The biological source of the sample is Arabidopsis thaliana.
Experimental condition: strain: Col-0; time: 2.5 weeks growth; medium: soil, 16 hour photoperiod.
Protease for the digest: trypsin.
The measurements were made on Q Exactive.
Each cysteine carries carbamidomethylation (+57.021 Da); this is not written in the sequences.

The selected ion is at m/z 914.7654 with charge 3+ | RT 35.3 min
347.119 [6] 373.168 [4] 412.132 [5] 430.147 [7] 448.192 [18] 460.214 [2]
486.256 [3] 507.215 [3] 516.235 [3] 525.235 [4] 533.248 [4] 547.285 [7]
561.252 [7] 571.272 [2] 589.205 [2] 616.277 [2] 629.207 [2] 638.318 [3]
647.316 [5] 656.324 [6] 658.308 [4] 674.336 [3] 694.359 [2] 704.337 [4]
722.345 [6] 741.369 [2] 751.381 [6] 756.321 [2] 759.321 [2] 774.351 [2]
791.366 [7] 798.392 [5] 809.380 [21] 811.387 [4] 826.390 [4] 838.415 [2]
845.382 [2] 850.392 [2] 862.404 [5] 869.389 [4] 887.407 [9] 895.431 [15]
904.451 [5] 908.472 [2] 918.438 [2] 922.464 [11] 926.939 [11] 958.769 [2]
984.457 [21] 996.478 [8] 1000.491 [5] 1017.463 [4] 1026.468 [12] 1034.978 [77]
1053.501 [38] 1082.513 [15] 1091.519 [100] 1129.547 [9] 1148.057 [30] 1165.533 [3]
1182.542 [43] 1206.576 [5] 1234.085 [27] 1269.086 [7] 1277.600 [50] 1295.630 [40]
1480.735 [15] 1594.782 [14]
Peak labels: {"y20^2": 1091.519, "y19^2": 1034.978, "y24^2": 1277.600, "y11": 1182.542, "y12": 1295.630, "y10": 1053.501, "y23^2": 1234.085, "y18^2": 984.457, "y14": 1480.735, "y20-H2O^2": 1082.513, "y8": 895.431, "y15": 1594.782, "y19-NH3^2": 1026.468, "y17^2": 926.939, "y9": 996.478, "y4": 547.285, "y24-NH3^2": 1269.086, "b6": 561.252, "y6": 751.381, "internal-SSGD": 347.119, "b7-H2O": 656.324, "b7": 674.336, "y5": 694.359, "y7": 838.415}
Candidates, best first:
  TSSGDILTDEENGKIEGTGSGFVWDK, 99%
Modifications: none
Precursor mass error: +2.8 ppm
Matched intensity: 70%
Precursor neutral mass: 2741.274 Da
Residues whose order the peaks leave open: T1-S2, G4-I6, G13-K14, V23-K26